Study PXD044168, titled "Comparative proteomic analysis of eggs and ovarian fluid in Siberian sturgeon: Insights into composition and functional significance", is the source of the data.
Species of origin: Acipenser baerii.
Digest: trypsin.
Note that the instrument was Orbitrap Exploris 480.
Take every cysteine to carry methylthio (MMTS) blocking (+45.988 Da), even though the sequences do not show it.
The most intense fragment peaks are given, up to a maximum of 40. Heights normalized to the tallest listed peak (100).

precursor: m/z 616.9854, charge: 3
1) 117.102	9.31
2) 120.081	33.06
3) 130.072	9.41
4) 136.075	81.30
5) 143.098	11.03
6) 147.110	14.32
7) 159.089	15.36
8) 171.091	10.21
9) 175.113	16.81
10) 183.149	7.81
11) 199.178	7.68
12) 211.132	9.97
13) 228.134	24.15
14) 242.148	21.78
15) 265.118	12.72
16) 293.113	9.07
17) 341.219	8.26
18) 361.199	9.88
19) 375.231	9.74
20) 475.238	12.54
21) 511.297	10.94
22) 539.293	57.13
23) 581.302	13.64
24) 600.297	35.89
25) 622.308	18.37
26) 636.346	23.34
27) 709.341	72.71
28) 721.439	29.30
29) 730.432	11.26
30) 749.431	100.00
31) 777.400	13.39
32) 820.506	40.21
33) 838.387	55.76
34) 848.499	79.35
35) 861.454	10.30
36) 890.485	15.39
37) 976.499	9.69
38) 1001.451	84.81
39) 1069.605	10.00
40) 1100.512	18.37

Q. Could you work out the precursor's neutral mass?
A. Computed: 1847.934 Da. Method: (m/z − 1.00728) × 3.

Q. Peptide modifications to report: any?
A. Modifications to report: none.

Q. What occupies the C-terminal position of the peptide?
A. R, that is, arginine.

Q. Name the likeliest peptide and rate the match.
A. RPEGVPLVYESFNWR
Probability: 99%

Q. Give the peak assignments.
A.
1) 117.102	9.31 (?)
2) 120.081	33.06 (Imm-F)
3) 130.072	9.41 (?)
4) 136.075	81.30 (Imm-Y)
5) 143.098	11.03 (?)
6) 147.110	14.32 (?)
7) 159.089	15.36 (?)
8) 171.091	10.21 (?)
9) 175.113	16.81 (?)
10) 183.149	7.81 (?)
11) 199.178	7.68 (?)
12) 211.132	9.97 (?)
13) 228.134	24.15 (?)
14) 242.148	21.78 (?)
15) 265.118	12.72 (internal YE-CO)
16) 293.113	9.07 (internal YE)
17) 341.219	8.26 (?)
18) 361.199	9.88 (y2)
19) 375.231	9.74 (?)
20) 475.238	12.54 (y3)
21) 511.297	10.94 (a5)
22) 539.293	57.13 (b5)
23) 581.302	13.64 (?)
24) 600.297	35.89 (?)
25) 622.308	18.37 (y4)
26) 636.346	23.34 (b6)
27) 709.341	72.71 (y5)
28) 721.439	29.30 (a7)
29) 730.432	11.26 (?)
30) 749.431	100.00 (b7)
31) 777.400	13.39 (?)
32) 820.506	40.21 (a8)
33) 838.387	55.76 (y6)
34) 848.499	79.35 (b8)
35) 861.454	10.30 (?)
36) 890.485	15.39 (?)
37) 976.499	9.69 (?)
38) 1001.451	84.81 (y7)
39) 1069.605	10.00 (?)
40) 1100.512	18.37 (y8)

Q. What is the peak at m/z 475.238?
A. Identity of m/z 475.238: y3 - the last 3 residues (NWR), charge 1+.